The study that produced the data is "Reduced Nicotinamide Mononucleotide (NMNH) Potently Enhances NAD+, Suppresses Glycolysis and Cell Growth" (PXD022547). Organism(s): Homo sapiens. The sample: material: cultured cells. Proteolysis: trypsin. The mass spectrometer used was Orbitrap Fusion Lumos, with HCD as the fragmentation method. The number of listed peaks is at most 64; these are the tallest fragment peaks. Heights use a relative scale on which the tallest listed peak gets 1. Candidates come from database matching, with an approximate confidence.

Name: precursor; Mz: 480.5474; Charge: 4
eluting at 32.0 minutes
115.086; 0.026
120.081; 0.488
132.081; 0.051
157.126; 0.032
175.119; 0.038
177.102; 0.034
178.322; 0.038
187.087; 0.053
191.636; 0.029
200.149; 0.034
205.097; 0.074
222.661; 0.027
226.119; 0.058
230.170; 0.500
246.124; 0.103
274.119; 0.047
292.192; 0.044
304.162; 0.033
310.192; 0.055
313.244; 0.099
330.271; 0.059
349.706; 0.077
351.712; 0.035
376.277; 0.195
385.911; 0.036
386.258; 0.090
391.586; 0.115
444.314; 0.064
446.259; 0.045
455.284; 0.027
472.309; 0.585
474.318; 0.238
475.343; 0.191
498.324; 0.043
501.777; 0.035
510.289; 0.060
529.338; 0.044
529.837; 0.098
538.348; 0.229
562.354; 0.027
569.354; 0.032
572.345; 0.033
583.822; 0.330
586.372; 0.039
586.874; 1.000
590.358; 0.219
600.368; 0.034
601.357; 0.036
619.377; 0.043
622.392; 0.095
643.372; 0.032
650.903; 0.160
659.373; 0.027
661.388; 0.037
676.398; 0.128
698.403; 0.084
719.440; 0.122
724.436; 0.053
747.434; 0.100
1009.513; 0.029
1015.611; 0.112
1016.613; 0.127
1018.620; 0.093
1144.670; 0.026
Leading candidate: NK(tmt)FGAPQK(tmt)DVK(tmt) (confidence 0.99)
Calculated mass: 1918.1609 Da
Share of listed intensity explained: 68%
Cleavages seen: 8 of 10
Organism: Homo sapiens
Neutral mass: 1918.160 Da
Annotation: {"y1": 376.277, "y2": 475.343, "y4(2+)": 474.318, "y5(2+)": 538.348, "y6(2+)": 586.874, "y6(3+)": 391.586, "y7(2+)": 622.392, "y8(2+)": 650.903, "y9(2+)": 724.436, "b2": 472.309, "b3": 619.377, "b3(2+)": 310.192, "b4": 676.398, "b5": 747.434, "y5-H2O(2+)": 529.338, "y5-NH3(2+)": 529.837, "b2-NH3": 455.284, "b4-NH3": 659.373, "a2": 444.314, "a5": 719.440, "internal-FG-CO": 177.102, "internal-FG": 205.097, "internal-PQ": 226.119, "internal-K(tmt)FG": 562.354, "internal-PQK(tmt)D": 698.403, "F immonium": 120.081, "intact tag": 230.170}